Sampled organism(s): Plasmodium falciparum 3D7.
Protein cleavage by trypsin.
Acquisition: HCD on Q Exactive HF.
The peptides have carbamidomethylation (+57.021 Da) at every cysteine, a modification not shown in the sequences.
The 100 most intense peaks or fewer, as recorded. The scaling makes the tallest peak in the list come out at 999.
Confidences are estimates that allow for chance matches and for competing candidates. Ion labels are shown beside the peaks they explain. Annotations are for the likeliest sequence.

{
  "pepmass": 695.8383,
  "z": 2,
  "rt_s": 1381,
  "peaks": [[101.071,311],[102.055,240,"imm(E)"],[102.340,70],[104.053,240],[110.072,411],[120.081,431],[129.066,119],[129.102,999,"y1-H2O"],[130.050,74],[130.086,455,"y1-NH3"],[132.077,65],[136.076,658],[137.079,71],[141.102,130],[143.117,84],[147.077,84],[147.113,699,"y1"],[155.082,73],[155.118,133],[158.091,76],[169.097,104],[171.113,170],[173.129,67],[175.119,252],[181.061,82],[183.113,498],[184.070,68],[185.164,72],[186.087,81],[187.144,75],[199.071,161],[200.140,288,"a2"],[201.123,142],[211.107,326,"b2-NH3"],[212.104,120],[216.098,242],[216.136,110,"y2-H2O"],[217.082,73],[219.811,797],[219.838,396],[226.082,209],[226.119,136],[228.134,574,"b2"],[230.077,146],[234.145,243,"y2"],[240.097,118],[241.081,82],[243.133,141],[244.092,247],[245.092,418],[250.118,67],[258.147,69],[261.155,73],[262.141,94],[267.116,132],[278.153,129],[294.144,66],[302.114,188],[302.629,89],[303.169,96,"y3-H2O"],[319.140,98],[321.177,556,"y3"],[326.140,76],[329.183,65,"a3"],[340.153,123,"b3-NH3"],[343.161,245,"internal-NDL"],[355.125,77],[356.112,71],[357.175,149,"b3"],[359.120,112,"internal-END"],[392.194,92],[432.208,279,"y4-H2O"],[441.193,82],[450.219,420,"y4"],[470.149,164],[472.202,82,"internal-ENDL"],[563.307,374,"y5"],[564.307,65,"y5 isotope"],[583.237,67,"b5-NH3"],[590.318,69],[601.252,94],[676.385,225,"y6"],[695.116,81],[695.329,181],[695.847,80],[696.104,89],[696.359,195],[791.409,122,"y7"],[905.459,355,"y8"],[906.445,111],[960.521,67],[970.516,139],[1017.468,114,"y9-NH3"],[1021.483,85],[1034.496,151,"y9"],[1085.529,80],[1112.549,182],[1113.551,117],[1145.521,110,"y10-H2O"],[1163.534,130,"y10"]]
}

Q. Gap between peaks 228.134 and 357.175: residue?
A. Delta = 129.041; match: glutamate (E) (residue mass 129.043).

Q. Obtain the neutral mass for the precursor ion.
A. Result 1389.662 Da; calc: (m/z − 1.00728) × 2.

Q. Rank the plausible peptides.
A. LNEENDLLESSK (very strong)

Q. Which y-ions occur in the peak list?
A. y1, y2, y3, y4, y5, y6, y7, y8, y9 and y10.